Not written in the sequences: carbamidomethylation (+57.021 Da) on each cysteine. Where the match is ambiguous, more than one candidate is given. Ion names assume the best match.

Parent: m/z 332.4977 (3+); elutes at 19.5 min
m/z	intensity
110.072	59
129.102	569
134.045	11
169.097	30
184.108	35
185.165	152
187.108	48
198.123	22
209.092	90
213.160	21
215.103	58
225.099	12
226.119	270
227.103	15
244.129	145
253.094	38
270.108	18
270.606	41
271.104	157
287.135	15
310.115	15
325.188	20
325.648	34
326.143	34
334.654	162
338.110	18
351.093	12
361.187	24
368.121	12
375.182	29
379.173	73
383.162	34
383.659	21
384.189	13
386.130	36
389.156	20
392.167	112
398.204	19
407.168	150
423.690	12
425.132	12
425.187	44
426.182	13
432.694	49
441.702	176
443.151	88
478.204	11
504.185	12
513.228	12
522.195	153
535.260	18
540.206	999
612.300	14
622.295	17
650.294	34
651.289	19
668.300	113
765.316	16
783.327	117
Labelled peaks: [(134.045, "y1"), (271.104, "y2"), (386.130, "y3"), (443.151, "y4"), (540.206, "y5"), (270.606, "y5++"), (668.300, "y6"), (334.654, "y6++"), (783.327, "y7"), (392.167, "y7++"), (441.702, "y8++"), (213.160, "b2"), (253.094, "y2-H2O"), (368.121, "y3-H2O"), (522.195, "y5-H2O"), (650.294, "y6-H2O"), (325.648, "y6-H2O++"), (326.143, "y6-NH3++"), (765.316, "y7-H2O"), (383.162, "y7-H2O++"), (432.694, "y8-H2O++"), (185.165, "a2"), (187.108, "int(VD-CO)"), (215.103, "int(VD)"), (244.129, "int(DK)"), (270.108, "int(PGD)"), (310.115, "int(GDH)"), (398.204, "int(DKPG)"), (407.168, "int(PGDH)"), (110.072, "Imm-H")]
Call: IVDKPGDHD, near certain
Mass error: -0.7 ppm
Share of listed intensity explained: 68%
From protein: CCA tRNA nucleotidyltransferase 1, mitochondrial (TRNT1, Q96Q11)
Residues whose order the peaks leave open: none

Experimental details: The sample comes from Homo sapiens. The fragments were produced by HCD.